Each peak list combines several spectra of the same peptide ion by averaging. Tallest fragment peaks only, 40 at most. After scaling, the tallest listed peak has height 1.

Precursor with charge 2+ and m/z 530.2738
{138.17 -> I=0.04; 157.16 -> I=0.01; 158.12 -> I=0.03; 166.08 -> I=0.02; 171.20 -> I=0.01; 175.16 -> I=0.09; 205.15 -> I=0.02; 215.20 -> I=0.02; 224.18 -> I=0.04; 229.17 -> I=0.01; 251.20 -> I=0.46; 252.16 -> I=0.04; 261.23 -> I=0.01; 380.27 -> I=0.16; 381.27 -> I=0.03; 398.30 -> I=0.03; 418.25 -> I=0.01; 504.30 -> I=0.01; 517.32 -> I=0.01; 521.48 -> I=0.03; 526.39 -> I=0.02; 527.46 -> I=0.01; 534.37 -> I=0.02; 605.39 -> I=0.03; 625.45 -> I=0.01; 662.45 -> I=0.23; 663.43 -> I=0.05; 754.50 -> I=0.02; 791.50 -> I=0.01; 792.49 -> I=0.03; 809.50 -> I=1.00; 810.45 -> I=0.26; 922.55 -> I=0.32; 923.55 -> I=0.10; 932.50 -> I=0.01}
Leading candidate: HLFGAVEMR
Posterior probability: 99%
Other contenders: none close
Theoretical neutral mass: 1058.5331 Da
Share of listed intensity explained: 91%
Backbone bonds with an ion: 8 of 8
Residues the ladder does not order: none
Explained peaks:
158.12 y1-NH3
175.16 y1
251.20 b2
380.27 b3-H2O
398.30 b3
521.48 prec-H2O++
526.39 b5
534.37 y4
605.39 y5
625.45 b6
662.45 y6
663.43 y6 isotope
754.50 b7
791.50 y7-H2O
792.49 y7-NH3
809.50 y7
810.45 y7 isotope
922.55 y8
923.55 y8 isotope

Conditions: Organism: Zea mays. The fragmentation method was HCD. Fragment tolerance: 0.5 m/z.